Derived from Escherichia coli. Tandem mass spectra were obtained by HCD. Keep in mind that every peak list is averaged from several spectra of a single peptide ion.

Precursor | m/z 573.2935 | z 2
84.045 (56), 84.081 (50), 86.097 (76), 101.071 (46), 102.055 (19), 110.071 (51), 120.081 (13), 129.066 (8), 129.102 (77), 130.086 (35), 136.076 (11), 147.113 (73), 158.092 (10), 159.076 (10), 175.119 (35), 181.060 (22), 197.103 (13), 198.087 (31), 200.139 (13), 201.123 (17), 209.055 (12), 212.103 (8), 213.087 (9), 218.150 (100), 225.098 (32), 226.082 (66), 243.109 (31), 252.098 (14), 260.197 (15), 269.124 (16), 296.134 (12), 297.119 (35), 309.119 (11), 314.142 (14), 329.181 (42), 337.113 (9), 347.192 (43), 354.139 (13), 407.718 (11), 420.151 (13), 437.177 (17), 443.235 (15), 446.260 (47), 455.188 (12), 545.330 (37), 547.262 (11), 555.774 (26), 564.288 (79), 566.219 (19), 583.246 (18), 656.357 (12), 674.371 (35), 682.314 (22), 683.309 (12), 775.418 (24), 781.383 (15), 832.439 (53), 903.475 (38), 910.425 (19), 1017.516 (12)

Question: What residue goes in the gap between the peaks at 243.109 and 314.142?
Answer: The spacing comes out at 71.033. That corresponds to alanine (A), residue mass 71.037.

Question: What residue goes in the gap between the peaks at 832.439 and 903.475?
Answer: The gap amounts to 71.036; the matching residue is alanine (A) at residue mass 71.037.

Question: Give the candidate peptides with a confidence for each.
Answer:
* QNAGTEVVEAK (99%)

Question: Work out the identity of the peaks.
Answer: 218.150 is y2, 564.288 is prec-H2O^2, 129.102 is y1-H2O, 147.113 is y1, 226.082 is b2-NH3, 84.045 is Imm-E-H2O, 832.439 is y8, 84.081 is Imm-K-NH3, 446.260 is y4, 101.071 is a1, 347.192 is y3, 329.181 is y3-H2O, 903.475 is y9, 545.330 is y5, 674.371 is y6, 130.086 is y1-NH3, 297.119 is b3-NH3, 225.098 is b2-H2O, 243.109 is b2, 775.418 is y7, 682.314 is b7-H2O, 102.055 is Imm-E, 910.425 is b9-H2O, 583.246 is b6-H2O, 201.123 is y2-NH3, 443.235 is y9-H2O^2, 781.383 is b8-H2O, 314.142 is b3, 354.139 is b4-NH3, 200.139 is y2-H2O, 656.357 is y6-H2O, 683.309 is b7-H2O isotope, 455.188 is b5-NH3, 1017.516 is y10, 296.134 is b3-H2O, 407.718 is y8-H2O^2, 159.076 is int GT, 129.066 is int AG

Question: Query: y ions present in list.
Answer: y1, y2, y3, y4, y5, y6, y7, y8, y9 and y10.

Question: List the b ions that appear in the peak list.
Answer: b2 and b3.

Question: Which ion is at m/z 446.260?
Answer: It is y4 at m/z 446.260: the last 4 residues (VEAK), charge 1+.

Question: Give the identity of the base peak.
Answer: At m/z 218.150: y2, corresponding to the last 2 residues (AK), charge 1+.